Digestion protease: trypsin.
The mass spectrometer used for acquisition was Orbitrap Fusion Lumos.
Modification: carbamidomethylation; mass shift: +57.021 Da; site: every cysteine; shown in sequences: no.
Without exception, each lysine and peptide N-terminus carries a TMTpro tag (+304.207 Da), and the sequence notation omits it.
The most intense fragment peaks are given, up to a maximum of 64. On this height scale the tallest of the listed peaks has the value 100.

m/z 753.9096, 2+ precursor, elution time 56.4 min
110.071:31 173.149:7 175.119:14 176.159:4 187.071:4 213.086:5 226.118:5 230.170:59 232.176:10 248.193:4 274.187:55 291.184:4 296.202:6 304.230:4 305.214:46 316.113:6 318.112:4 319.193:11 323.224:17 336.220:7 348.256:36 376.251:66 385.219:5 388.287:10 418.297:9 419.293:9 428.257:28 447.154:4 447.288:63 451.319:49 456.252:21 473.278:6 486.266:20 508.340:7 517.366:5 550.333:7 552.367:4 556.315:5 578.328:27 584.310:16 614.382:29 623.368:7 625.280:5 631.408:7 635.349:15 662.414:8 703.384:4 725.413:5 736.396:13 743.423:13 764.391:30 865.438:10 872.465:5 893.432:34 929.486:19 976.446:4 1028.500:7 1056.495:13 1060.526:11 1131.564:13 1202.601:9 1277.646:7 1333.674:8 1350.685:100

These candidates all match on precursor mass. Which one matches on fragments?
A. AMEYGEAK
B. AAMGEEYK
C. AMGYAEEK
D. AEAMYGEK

B; AAMGEEYK. How many b and y ions does each candidate match? 4 for A, 14 for B, 4 for C and 4 for D.

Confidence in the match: 0.99
Matched peaks: 451.32 -> y1 | 614.38 -> y2 | 743.42 -> y3 | 872.47 -> y4 | 929.49 -> y5 | 1060.53 -> y6 | 1131.56 -> y7 | 376.25 -> b1 | 447.29 -> b2 | 578.33 -> b3 | 635.35 -> b4 | 764.39 -> b5 | 893.43 -> b6 | 1056.50 -> b7 | 725.41 -> y3-H2O | 348.26 -> a1 | 419.29 -> a2 | 550.33 -> a3 | 736.40 -> a5 | 865.44 -> a6 | 1028.50 -> a7 | 187.07 -> int. GE | 316.11 -> int. GEE | 318.11 -> int. MGE | 447.15 -> int. MGEE | 305.21 -> intact tag